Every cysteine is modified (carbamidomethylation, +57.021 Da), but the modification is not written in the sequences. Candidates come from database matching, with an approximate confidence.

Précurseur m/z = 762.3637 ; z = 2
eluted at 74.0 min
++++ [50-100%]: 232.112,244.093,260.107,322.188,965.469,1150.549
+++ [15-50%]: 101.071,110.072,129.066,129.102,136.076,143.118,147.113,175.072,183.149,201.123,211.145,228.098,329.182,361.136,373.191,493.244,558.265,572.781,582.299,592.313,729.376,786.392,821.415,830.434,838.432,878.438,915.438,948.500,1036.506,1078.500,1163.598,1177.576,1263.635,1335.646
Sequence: SSADPDLTFSQDLK, probability 90%
Calculated mass: 1522.7151 Da
Error: -1.5 ppm
Matched intensity: 18%
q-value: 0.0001
From protein: E3 ubiquitin-protein ligase TRIM31 (Trim31, Q8R0K2)
Position in protein: 340-353
Protein's organism: Mus musculus
Precursor neutral mass: 1522.713 Da
Residues whose order the peaks leave open: A3-D4, P5-L7, T8-L13
Explained peaks:
101.071 immonium Q
129.102 y1-H2O+
147.113 y1+
175.072 b2+
228.098 b3-H2O+
361.136 b4+
582.299 y10++
838.432 y7+
1163.598 y10+

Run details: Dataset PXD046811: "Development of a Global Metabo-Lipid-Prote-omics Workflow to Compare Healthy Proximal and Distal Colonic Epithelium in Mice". The biological material was derived from Mus musculus. Experimental condition: genotype: wild type; health: healthy. Proteolytic enzyme: trypsin. For these measurements the instrument was Q Exactive HF-X and fragmentation was done by HCD.